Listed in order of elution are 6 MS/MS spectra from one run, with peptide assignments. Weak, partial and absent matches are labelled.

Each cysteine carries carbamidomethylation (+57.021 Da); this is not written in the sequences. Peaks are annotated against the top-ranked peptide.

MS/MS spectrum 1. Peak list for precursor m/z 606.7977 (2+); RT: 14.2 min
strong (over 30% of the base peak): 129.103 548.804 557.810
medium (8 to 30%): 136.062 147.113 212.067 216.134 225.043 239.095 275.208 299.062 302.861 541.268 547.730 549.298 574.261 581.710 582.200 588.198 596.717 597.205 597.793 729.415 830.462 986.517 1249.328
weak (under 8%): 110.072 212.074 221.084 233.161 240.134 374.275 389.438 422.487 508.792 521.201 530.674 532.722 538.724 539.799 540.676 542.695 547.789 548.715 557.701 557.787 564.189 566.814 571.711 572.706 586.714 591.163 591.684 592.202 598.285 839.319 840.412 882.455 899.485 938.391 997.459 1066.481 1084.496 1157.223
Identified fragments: y1 147.113; y2 275.208; y3 374.275; y6 729.415; y7 830.462; y8 997.459; y9 1084.496; b2 216.134; b7 839.319; b8 938.391; b9 1066.481; y1-18 129.103; y8-98 899.485; y9-98 986.517; b8-98 840.412; precursor-98^2 557.810; precursor-18^2 597.793; precursor-17^2 598.285
Sequences that fit:
#1 KSS(+79.97)TPEEVKK | probable, 90%
#2 KSST(+79.97)PEEVKK | outside chance, 10%
The peaks do not settle the modification site.
Precursor error: +0.8 ppm; Intensity explained: 44%; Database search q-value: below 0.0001; Stretches of unproven order: P5-E7

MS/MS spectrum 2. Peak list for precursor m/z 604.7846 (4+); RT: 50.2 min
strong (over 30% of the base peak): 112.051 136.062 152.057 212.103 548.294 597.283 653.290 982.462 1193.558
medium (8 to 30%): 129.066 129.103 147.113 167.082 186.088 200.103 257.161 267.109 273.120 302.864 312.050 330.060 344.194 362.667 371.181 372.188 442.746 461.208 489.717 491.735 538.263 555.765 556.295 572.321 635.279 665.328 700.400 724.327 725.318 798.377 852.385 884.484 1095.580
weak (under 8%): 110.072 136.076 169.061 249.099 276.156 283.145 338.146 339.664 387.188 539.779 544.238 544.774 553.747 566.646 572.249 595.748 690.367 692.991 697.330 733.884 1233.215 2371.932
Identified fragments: y1 147.113; y6 697.330; y7 798.377; y9 982.462; y9^2 491.735; y11 1193.558; y11^2 597.283; b2 267.109; b3 338.146; b5 538.263; b6 653.290; b7 724.327; b7^2 362.667; b8 852.385; y1-18 129.103; y7-98 700.400; y9-98 884.484; y9-98^2 442.746; y11-98 1095.580; y11-98^2 548.294; y15-98^2 690.367; y16-98^2 733.884; b2-18 249.099; b6-18 635.279; b9-18^2 461.208; b10-18^2 489.717; b12-18^2 553.747; internal-GA 129.066; internal-GAG 186.088; internal-AQ 200.103; internal-PN 212.103; internal-QSG 273.120; internal-ASID 387.188; imm(H) 110.072
Sequences that fit:
#1 EHASIDAQSGAGVPNPSTSAS(+79.97)PKK | favoured, 80%
#2 EHASIDAQSGAGVPNPSTS(+79.97)ASPKK | outside chance, 20%
The peaks do not settle the modification site.

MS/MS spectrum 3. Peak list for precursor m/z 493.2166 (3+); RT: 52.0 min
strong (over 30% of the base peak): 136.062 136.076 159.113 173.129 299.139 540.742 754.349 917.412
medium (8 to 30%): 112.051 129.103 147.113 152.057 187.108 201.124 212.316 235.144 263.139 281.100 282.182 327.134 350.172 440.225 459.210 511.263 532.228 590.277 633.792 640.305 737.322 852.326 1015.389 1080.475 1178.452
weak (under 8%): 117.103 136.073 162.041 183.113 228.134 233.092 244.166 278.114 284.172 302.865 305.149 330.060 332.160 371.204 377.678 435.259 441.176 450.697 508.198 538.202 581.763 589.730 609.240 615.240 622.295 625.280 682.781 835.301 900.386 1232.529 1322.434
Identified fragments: y1 147.113; y2 284.172; y3 371.204; y4 538.202; y5 609.240; y7 852.326; y8 1015.389; y8^2 508.198; y9 1178.452; y9^2 589.730; y11^2 682.781; b2 201.124; y1-18 129.103; y4-98 440.225; y5-98 511.263; y6-98 640.305; y7-98 754.349; y7-17 835.301; y7-98^2 377.678; y8-98 917.412; y8-98^2 459.210; y9-98 1080.475; y9-98^2 540.742; y10-98^2 590.277; y11-98^2 633.792; b2-18 183.113; b3-18 282.182; a2 173.129; internal-SV-28 159.113; internal-SV 187.108; internal-VY-28 235.144; internal-VY 263.139; internal-YN 278.114; internal-YY-28 299.139; internal-YY 327.134; internal-SVY-18 332.160; internal-SVY 350.172; internal-YYN 441.176; imm(Y) 136.076
Sequences that fit:
#1 ISVYYNEAS(+79.97)SHK | probable, 90%
#2 ISVYYNEASS(+79.97)HK | outside chance, 5%
The peaks do not settle the modification site.
Precursor error: -0.4 ppm; Intensity explained: 78%; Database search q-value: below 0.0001; Stretches of unproven order: N6-E7

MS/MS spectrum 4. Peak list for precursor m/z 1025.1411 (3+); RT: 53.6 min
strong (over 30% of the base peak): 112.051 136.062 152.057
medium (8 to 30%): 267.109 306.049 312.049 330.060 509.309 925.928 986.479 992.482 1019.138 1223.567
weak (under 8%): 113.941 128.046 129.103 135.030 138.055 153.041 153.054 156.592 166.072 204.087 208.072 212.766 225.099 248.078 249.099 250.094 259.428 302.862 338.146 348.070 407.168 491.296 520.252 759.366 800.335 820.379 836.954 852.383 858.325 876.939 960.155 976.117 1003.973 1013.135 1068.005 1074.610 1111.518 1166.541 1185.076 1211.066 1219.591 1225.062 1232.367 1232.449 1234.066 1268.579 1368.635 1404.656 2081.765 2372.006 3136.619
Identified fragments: y5 509.309; y15^2 820.379; y17^2 925.928; y19^2 1003.973; y21^2 1068.005; y22^2 1111.518; y24^2 1211.066; y25^2 1268.579; y27^2 1368.635; b2 267.109; b3 338.146; b8 852.383; b13 1223.567; y1-18 129.103; y17-98^2 876.939; y23-18^2 1166.541; y25-98^2 1219.591; b2-18 249.099; b4-18 407.168; b4-18^2 204.087; b5-18 520.252; b25-98^2 1234.066; precursor-98^3 992.482; precursor-18^3 1019.138
Sequences that fit:
#1 EHASIDAQSGAGVPNPSTSAS(+79.97)PKKS(+79.97)PPPAK | outside chance, 35%
#2 EHASIDAQSGAGVPNPSTS(+79.97)ASPKKS(+79.97)PPPAK | outside chance, 10%
#3 EHASIDAQSGAGVPNPS(+79.97)TSASPKKS(+79.97)PPPAK | outside chance, 10%
#4 EHASIDAQSGAGVPNPS(+79.97)TSAS(+79.97)PKKSPPPAK | outside chance, 10%
#5 anything else | outside chance, 35%
The peaks do not settle the modification site.

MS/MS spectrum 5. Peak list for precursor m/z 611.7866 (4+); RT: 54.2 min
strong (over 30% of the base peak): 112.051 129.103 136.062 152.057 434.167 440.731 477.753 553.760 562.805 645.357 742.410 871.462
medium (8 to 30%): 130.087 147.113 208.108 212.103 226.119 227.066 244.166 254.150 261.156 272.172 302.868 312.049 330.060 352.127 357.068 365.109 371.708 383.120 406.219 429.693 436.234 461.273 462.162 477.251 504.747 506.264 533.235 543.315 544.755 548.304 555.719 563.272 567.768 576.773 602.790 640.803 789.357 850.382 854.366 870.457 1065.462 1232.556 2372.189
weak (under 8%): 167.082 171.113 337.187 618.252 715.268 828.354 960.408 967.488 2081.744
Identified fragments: y1 147.113; y2 244.166; y8 854.366; y10 1065.462; y10^2 533.235; b9^2 504.747; b11^2 576.773; b13^2 640.803; b17^3 563.272; y1-18 129.103; y1-17 130.087; y10-98 967.488; b11-18^2 567.768
Sequences that fit:
#1 REHASIDAQSGAGVPNPSTSAS(+79.97)PK | uncertain, 50%
#2 REHASIDAQSGAGVPNPSTS(+79.97)ASPK | outside chance, 15%
#3 REHASIDAQSGAGVPNPS(+79.97)TSASPK | outside chance, 10%
#4 REHASIDAQSGAGVPNPST(+79.97)SASPK | outside chance, 10%
The peaks do not settle the modification site.

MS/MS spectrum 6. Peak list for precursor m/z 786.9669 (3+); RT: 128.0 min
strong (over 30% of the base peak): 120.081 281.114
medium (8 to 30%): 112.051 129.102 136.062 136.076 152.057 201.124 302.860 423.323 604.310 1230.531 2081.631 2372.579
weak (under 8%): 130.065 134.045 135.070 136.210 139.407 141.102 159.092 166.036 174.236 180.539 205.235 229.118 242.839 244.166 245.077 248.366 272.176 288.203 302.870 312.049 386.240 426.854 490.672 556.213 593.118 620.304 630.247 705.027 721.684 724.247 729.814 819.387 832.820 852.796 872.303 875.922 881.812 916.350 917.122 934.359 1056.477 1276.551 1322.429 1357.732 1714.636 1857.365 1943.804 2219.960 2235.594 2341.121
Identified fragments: y1 134.045; y2 281.114; b2 229.118; b9^2 556.213; b14^2 852.796; b15-18^2 872.303; b17-98^2 934.359; a2 201.124; imm(F) 120.081
Sequences that fit:
#1 VEAKEES(+79.97)EESDEDM(+15.99)GFGLFD | favoured, 70%
#2 VEAKEESEES(+79.97)DEDM(+15.99)GFGLFD | outside chance, 20%
The peaks do not settle the modification site.

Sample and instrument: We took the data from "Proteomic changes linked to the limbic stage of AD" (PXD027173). The sample comes from Homo sapiens. The sample: material: brain tissue, entorhinal cortex; clinical group: Alzheimer's disease (Braak stage III-IV); extract: Fe(III)-IMAC phosphopeptide enrichment. Digest: trypsin. Instrument: Q Exactive HF, HCD.